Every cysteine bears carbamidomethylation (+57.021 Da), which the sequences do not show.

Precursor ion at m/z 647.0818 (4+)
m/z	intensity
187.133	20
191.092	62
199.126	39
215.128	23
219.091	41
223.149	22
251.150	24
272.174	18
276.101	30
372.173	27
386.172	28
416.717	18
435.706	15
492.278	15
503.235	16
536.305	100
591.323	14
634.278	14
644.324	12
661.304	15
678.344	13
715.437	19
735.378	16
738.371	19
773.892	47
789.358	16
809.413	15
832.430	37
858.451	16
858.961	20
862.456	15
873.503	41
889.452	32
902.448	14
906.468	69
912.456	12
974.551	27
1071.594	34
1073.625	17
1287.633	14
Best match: HIHDMHVLITTPFHPAYVTAER, strong, 90%
Calculated mass: 2584.3009 Da | Mass error: -1.1 ppm | Explained intensity: 26% | Backbone bonds with an ion: 9 of 21 | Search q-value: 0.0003 | Protein match: Formate dehydrogenase, mitochondrial (GSMUA_204030.1, A0A804I759) | Protein positions: 91-112 | Precursor neutral mass: 2584.298 Da
What each peak is: 906.468 [y8], 889.452 [y8-NH3], 386.172 [b6 2+], 251.150 [b2], 738.371 [y6], 503.235 [b4], 858.451 [y15 2+], 809.413 [y7], 435.706 [b7 2+], 634.278 [b5], 1287.633 [y11], 644.324 [y11 2+]

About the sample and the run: The origin of the sample is Musa AAB Group. Sample conditions: material: fruit pulp; extract: phenol extraction, ammonium acetate precipitation, tryptic digest. The protein sample was treated with trypsin for digestion. Instrument: Q Exactive.